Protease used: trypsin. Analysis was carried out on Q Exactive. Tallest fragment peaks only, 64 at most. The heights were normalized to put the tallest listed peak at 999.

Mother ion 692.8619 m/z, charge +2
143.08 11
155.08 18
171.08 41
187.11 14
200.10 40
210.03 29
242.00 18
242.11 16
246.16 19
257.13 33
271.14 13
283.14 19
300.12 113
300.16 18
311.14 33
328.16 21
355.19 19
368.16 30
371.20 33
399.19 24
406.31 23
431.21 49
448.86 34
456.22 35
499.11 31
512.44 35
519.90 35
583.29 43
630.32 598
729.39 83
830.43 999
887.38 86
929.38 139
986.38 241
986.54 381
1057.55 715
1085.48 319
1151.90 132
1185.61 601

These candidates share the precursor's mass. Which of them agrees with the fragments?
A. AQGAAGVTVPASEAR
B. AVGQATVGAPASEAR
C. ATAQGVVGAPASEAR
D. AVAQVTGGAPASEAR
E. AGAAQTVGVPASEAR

Answer: A

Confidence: 99%
Ion assignments:
143.08: AA internal
200.10: b2
246.16: y2
257.13: b3
311.14: b4-NH3
328.16: b4
456.22: b6
630.32: y6
729.39: y7
830.43: y8
986.54: y10
1057.55: y11
1185.61: y13